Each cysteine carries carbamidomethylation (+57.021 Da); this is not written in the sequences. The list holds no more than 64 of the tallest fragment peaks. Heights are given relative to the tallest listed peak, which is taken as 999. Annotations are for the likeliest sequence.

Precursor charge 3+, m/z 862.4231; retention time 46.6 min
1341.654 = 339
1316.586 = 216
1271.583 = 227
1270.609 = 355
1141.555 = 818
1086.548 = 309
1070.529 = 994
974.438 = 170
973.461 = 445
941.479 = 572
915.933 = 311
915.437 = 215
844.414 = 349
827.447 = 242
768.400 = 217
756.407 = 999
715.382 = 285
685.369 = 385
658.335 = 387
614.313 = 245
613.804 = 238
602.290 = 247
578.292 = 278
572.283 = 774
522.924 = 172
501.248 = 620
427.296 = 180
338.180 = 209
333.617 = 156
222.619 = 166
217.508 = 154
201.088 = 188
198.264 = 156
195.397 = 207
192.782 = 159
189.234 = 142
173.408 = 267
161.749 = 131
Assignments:
mz,ion
338.180,y2
501.248,y3
572.283,y4
685.369,y5
756.407,y6
827.447,y7
941.479,y8
1070.529,y9
1141.555,y10
1270.609,y11
1341.654,y12
602.290,b6
715.382,b7
844.414,b8
973.461,b9
1086.548,b10
201.088,internal-AE
Top hit: AIASCVIEEISAAEAENAALAYYR, probability 99%
Modifications: only the fixed ones
Chemical formula: C112H177N29O39S
Calculated mass: 2584.2479 Da
Backbone bonds with an ion: 16 of 23
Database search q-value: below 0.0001
Protein match: DUF885 domain-containing protein (FEAC_28530, A0A0D8FQJ5)
Position in protein: 339-362
Order taken from the database: A1-V6, S11-A12, Y23-R24

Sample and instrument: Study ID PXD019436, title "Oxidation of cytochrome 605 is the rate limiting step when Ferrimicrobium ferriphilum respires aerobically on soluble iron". In terms of species, the sample is from Ferrimicrobium acidiphilum DSM 19497. Sample details: strain: DSM 19497; material: cells. Cleaved with trypsin. Spectra from Orbitrap Fusion, fragmentation method HCD.